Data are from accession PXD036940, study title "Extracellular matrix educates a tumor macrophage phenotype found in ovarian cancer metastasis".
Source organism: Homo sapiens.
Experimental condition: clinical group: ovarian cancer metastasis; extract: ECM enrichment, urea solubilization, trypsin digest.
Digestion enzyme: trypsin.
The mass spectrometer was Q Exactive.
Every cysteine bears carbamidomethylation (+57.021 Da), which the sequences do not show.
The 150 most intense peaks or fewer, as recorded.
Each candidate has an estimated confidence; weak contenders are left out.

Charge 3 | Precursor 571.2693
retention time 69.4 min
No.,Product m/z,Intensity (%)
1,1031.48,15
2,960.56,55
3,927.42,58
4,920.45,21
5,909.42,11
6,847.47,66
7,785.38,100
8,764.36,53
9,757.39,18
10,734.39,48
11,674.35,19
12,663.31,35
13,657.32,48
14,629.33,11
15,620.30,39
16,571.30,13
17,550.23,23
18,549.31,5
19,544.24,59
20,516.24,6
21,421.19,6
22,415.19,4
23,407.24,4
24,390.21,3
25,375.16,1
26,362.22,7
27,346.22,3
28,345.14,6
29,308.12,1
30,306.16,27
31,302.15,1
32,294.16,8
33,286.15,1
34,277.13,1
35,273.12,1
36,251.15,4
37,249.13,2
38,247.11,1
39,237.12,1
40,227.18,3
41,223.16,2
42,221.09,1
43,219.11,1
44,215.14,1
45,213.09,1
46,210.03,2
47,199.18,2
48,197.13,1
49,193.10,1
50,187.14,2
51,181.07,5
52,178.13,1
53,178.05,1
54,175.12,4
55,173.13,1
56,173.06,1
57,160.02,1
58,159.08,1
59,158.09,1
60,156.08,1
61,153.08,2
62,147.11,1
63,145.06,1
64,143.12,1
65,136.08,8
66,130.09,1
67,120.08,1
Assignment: REEELQYTLEDMR (prob. 0.99)
Modifications: none; Formula: C71H114N20O27S; Calculated monoisotopic mass: 1710.7883 Da; Precursor mass error: -1.3 ppm; Protein: Multimerin-2 (MMRN2, Q9H8L6); Protein positions: 390-402; Organism: Homo sapiens; Order not shown by the fragments: R1-E2
Labelled peaks: 136.08 -> imm. Y, 158.09 -> y1-NH3, 175.12 -> y1, 187.14 -> int(TL-CO), 197.13 -> int(TL-H2O), 215.14 -> int(TL), 286.15 -> b2, 306.16 -> y2, 415.19 -> b3, 421.19 -> y3, 516.24 -> b8-H2O²⁺, 544.24 -> b4, 550.23 -> y4, 629.33 -> a5, 657.32 -> b5, 663.31 -> y5, 757.39 -> a6, 764.36 -> y6, 785.38 -> b6, 909.42 -> y7-H2O, 927.42 -> y7, 1031.48 -> b8-H2O